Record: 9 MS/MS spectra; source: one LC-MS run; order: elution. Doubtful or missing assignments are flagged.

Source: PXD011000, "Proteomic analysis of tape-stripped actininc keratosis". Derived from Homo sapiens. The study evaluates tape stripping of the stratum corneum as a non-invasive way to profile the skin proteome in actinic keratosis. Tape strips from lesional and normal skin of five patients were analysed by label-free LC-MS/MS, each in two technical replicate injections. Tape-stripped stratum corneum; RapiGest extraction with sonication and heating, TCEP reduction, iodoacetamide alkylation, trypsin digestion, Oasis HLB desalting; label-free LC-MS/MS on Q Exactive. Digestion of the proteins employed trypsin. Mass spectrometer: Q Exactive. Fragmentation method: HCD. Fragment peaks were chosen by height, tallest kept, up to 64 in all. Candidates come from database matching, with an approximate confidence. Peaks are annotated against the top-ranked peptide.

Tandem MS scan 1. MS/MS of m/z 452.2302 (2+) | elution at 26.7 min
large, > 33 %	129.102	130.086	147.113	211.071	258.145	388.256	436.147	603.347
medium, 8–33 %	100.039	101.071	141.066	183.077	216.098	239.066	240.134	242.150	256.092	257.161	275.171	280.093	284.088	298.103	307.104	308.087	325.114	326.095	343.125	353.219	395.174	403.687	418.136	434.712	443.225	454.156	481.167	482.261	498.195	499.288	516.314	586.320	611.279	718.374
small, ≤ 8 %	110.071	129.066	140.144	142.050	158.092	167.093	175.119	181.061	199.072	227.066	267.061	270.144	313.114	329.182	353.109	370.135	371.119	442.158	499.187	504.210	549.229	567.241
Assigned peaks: immonium Q = 101.071; y1-H2O = 129.102; y1-NH3 = 130.086; y1 = 147.113; a1 = 158.092; internal SQ = 216.098; internal QL = 242.150; y2-H2O = 257.161; y2-NH3 = 258.145; y2 = 275.171; b2-NH3 = 284.088; internal SQL = 329.182; b3-H2O = 370.135; b3-NH3 = 371.119; y3 = 388.256; p-H2O++ = 443.225; b4-H2O = 498.195; y4-NH3 = 499.288; y4 = 516.314; y5-NH3 = 586.320; y5 = 603.347; b5-H2O = 611.279; y6 = 718.374
Peptide: [+57.0215]-QDSQLQK
Confidence in the match: probable
Formula: C36H62N12O15; Backbone bonds with an ion: 6 of 6; Observed mass: 902.446 Da

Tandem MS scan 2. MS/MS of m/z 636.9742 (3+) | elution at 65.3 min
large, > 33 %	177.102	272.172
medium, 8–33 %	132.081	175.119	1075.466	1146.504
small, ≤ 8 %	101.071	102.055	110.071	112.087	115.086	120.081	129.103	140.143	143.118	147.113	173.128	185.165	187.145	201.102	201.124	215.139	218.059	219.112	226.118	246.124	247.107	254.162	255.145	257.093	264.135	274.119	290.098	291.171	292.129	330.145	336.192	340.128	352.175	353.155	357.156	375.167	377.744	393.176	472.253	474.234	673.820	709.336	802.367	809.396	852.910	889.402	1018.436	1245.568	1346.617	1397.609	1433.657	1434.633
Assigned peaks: immonium E = 102.055; immonium R-NH3 = 112.087; immonium F = 120.081; internal TV-CO = 173.128; y1 = 175.119; a1 = 177.102; internal TV = 201.124; y2-H2O = 254.162; y2-NH3 = 255.145; a2 = 264.135; y2 = 272.172; b2-H2O = 274.119; b2 = 292.129; b3-H2O = 375.167; b3 = 393.176; internal DTVR = 472.253; b4-H2O = 474.234; y13++ = 673.820; y14++ = 709.336; y16++ = 809.396; y17++ = 852.910; y13 = 1346.617
Peptide: [+57.0215]-FSTVAGESGSADTVRDPR
Confidence in the match: possible
Observed mass: 1907.901 Da

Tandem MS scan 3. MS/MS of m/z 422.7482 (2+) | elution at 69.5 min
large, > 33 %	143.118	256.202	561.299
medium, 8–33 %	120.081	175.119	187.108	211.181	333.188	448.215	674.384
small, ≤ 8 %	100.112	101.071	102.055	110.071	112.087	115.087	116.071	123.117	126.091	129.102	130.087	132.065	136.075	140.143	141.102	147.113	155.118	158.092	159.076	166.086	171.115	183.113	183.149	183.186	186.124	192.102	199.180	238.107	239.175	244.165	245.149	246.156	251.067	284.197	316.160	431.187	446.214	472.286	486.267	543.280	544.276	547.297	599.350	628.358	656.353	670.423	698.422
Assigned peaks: immonium R-NH3 = 112.087; a1 = 143.118; y1-NH3 = 158.092; internal SA = 159.076; b1 = 171.115; y1 = 175.119; y2 = 246.156; a2 = 256.202; b2 = 284.197; y3-NH3 = 316.160; y3 = 333.188; y4-NH3 = 431.187; y4 = 448.215; y5-NH3 = 544.276; y5 = 561.299; y6 = 674.384
Peptide: [+57.0215]-LILDSAR
Confidence in the match: probable
Formula: C36H65N11O12; Backbone bonds with an ion: 6 of 6; Observed mass: 843.482 Da

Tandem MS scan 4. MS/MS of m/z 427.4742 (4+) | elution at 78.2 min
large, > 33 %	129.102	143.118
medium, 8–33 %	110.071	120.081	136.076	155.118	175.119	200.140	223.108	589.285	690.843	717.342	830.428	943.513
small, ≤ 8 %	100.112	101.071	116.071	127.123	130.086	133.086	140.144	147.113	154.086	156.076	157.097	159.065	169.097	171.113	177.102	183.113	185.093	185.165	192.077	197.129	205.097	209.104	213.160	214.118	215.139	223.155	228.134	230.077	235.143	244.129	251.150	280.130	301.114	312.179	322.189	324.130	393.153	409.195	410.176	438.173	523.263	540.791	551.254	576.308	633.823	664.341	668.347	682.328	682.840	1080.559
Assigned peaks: immonium Q = 101.071; immonium H = 110.071; a1 = 129.102; immonium Y = 136.076; internal AV-CO = 143.118; b1 = 157.097; internal AV = 171.113; y1 = 175.119; a2 = 200.140; internal AH = 209.104; internal VN = 214.118; internal HL-CO = 223.155; b2 = 228.134; internal ND = 230.077; internal HL = 251.150; internal NDA = 301.114; y2 = 312.179; internal AHL = 322.189; internal DAH = 324.130; y3-NH3 = 409.195; internal NDAH = 438.173; y8++ = 540.791; y9++ = 576.308; y4 = 589.285; y10++ = 633.823; y11-NH3++ = 682.328; y11++ = 690.843; y5 = 717.342; y6 = 830.428; y7 = 943.513
Peptide: [+57.0215]-VAVNDAHLLQYNHR
Confidence in the match: probable
Formula: C74H115N25O22; Backbone bonds with an ion: 12 of 13; Observed mass: 1705.868 Da

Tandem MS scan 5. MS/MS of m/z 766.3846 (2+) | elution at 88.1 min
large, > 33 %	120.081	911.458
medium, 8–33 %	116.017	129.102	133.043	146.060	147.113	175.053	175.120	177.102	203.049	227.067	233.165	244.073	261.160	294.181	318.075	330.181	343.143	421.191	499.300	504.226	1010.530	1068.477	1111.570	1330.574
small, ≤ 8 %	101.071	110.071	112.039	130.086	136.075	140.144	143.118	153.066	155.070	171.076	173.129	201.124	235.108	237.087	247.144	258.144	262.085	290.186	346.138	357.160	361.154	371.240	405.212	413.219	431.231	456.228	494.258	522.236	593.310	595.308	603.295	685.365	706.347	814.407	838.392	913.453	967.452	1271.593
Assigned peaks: immonium Q = 101.071; immonium F = 120.081; immonium C(cam) = 133.043; internal TV-CO = 173.129; y1 = 175.120; internal TV = 201.124; a2 = 233.165; internal C[+57.0215]T-H2O = 244.073; b2 = 261.160; internal C[+57.0215]T = 262.085; internal C[+57.0215]TV-H2O = 343.143; internal C[+57.0215]TV = 361.154; y3 = 371.240; b3 = 421.191; y8++ = 456.228; y4 = 499.300; b4-H2O = 504.226; b4 = 522.236; b5-H2O = 603.295; y6 = 685.365; y7 = 814.407; y8 = 911.458; y9 = 1010.530; y10 = 1111.570; y11 = 1271.593
Peptide: FLC[+57.0215]TVPEADQPVR
Confidence in the match: confident
Formula: C67H106N18O21S; Backbone bonds with an ion: 9 of 12; Observed mass: 1530.755 Da

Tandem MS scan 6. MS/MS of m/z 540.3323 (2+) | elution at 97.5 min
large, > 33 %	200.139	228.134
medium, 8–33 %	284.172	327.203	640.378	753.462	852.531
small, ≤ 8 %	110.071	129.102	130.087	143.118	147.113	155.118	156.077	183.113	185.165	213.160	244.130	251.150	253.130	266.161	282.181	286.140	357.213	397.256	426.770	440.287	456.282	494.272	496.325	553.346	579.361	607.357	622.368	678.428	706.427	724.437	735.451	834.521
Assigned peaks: immonium H = 110.071; y1-H2O = 129.102; y1-NH3 = 130.087; y1 = 147.113; internal LV-CO = 185.165; a2 = 200.139; internal LV = 213.160; b2 = 228.134; internal SGV = 244.130; internal LH = 251.150; y2-H2O = 266.161; y2 = 284.172; b3 = 327.203; internal VLSG = 357.213; y3 = 397.256; y8++ = 426.770; b4 = 440.287; y4 = 496.325; y5 = 553.346; y6-H2O = 622.368; y6 = 640.378; y7-H2O = 735.451; y7 = 753.462; y8-H2O = 834.521; y8 = 852.531
Peptide: [+57.0215]-GLVLSGVLHK
Confidence in the match: likely
Observed mass: 1078.650 Da

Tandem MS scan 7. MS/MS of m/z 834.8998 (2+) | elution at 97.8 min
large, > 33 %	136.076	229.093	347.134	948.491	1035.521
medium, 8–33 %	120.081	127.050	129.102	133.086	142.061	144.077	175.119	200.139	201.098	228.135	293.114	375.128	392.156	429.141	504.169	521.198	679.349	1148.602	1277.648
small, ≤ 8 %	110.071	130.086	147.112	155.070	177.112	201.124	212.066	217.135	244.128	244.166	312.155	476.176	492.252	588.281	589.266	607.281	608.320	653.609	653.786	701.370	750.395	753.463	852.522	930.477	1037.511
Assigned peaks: immonium F = 120.081; immonium Y = 136.076; a1 = 144.077; y1 = 175.119; a2 = 201.098; internal LS = 201.124; b2-NH3 = 212.066; b2 = 229.093; internal TAA = 244.128; internal YE = 293.114; b3-NH3 = 375.128; b3 = 392.156; b4-NH3 = 504.169; b4 = 521.198; y5 = 608.320; y6 = 679.349; y7 = 750.395; y9-H2O = 930.477; y9 = 948.491; y10 = 1035.521; y11 = 1148.602; y12 = 1277.648
Peptide: [+57.0215]-NGYELSPTAAANFTR
Confidence in the match: possible
Observed mass: 1667.785 Da

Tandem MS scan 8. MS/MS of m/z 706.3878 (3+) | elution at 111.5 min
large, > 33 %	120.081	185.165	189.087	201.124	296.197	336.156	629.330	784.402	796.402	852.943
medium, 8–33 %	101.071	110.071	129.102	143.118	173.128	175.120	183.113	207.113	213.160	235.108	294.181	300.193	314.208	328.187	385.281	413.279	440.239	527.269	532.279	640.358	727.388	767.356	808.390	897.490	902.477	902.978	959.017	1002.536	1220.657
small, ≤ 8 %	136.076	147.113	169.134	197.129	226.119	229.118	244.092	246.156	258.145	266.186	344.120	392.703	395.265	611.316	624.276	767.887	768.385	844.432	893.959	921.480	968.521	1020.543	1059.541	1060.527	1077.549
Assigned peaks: immonium H = 110.071; a2 = 173.128; y1 = 175.120; b2-H2O = 183.113; internal LV-CO = 185.165; b2 = 201.124; internal LV = 213.160; y2 = 246.156; internal IGS = 258.145; b3-H2O = 296.197; internal SLV = 300.193; b3 = 314.208; a4 = 385.281; y8++ = 392.703; b4-H2O = 395.265; b4 = 413.279; y4 = 440.239; y5 = 527.269; y6 = 640.358; y7 = 727.388; y15++ = 767.887; y15++ M+1 = 768.385; y8 = 784.402; y16++ = 796.402; y17-NH3++ = 844.432; y17++ = 852.943; y18-NH3++ = 893.959; y9 = 897.490; y18++ = 902.477; y18++ M+1 = 902.978; y19++ = 959.017; y10 = 968.521; y20++ = 1002.536; b12 = 1220.657
Peptide: ISLVLGGDH[+57.0215]SLAIGSISGHAR
Confidence in the match: likely
Also possible: ISLVLGGD[+57.0215]HSLAIGSISGHAR, unlikely
The fragments leave the site open.
Observed mass: 2116.142 Da

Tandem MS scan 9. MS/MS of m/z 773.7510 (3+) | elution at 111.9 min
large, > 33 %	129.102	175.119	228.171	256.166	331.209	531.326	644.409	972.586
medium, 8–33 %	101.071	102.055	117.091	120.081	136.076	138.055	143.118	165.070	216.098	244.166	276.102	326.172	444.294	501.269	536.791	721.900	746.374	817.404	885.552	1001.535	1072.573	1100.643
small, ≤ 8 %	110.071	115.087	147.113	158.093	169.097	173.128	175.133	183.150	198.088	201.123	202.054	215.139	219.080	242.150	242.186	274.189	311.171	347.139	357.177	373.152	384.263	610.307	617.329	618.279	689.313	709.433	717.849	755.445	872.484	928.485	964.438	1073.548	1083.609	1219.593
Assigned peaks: immonium Q = 101.071; immonium E = 102.055; a1 = 129.102; immonium Y = 136.076; y1-NH3 = 158.093; internal SL-CO = 173.128; y1 = 175.119; internal QS-H2O = 198.088; internal SL = 201.123; internal QS = 216.098; internal AM[+15.9949] = 219.080; a2 = 228.171; internal LQ = 242.150; b2 = 256.166; y2 = 274.189; internal M[+15.9949]Q = 276.102; internal PLD = 326.172; y3 = 331.209; internal AM[+15.9949]Q = 347.139; b3 = 384.263; y4 = 444.294; b8++ = 501.269; y5 = 531.326; b9++ = 536.791; b10++ = 610.307; internal PLDYE = 618.279; y6 = 644.409; internal PLDYEA = 689.313; b6 = 709.433; b12++ = 717.849; y7-NH3 = 755.445; b7 = 872.484; y8 = 885.552; y9 = 972.586; b8 = 1001.535; b9 = 1072.573; y10-NH3 = 1083.609; y10 = 1100.643; b10 = 1219.593
Peptide: [+57.0215]-VVKPLDYEAM[+15.9949]QSLQLSIGVR
Confidence in the match: possible
Observed mass: 2318.231 Da